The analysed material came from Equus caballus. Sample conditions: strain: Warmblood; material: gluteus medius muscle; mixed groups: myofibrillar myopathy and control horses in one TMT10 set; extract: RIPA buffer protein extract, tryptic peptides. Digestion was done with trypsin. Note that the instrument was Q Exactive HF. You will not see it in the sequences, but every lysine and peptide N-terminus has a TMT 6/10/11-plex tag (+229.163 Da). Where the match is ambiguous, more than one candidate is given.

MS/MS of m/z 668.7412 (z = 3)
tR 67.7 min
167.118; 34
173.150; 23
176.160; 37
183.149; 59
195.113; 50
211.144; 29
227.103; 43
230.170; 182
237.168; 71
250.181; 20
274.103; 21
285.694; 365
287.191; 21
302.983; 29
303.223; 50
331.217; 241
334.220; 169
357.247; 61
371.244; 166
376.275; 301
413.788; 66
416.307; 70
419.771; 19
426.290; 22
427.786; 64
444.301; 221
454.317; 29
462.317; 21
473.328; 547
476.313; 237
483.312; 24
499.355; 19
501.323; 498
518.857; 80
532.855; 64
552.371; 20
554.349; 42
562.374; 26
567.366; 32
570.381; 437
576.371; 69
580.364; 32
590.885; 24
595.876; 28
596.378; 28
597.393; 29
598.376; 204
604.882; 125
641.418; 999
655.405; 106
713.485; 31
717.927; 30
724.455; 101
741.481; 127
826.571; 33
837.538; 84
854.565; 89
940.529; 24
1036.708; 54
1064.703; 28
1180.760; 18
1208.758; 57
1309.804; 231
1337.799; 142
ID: LRLEIPISGEPPPK
How sure: 99%
Could also be: none in contention
Calculated mass: 2003.2185 Da | Share of listed intensity explained: 59% | Protein: Myosin-binding protein C, slow-type (MYBPC1, A0A3Q2L3W6) | Organism: Equus caballus | Neutral mass: 2003.202 Da | Residues the ladder does not order: L1-R2, L3-E4
Interpreted peaks: 167.12 (internal PP-CO); 183.15 (internal IP-CO); 195.11 (internal PP); 211.14 (internal IP); 227.10 (internal EP); 230.17 (whole tag); 237.17 (y2^2); 250.18 (b2^2); 274.10 (internal SGE); 285.69 (y3^2); 334.22 (y4^2); 371.24 (b4^2); 376.28 (y1); 427.79 (b5^2); 473.33 (y2); 476.31 (b6^2); 499.36 (b2); 532.86 (b7^2); 552.37 (y3-H2O); 567.37 (b8-H2O^2); 570.38 (y3); 576.37 (b8^2); 595.88 (b9-H2O^2); 596.38 (b9-H2O^2 13C); 604.88 (b9^2); 713.49 (a4); 717.93 (b11^2); 724.46 (b4-NH3); 741.48 (b4); 826.57 (a5); 837.54 (b5-NH3); 854.57 (b5); 940.53 (y7); 1036.71 (a7); 1064.70 (b7); 1180.76 (a9); 1208.76 (b9); 1309.80 (a10); 1337.80 (b10)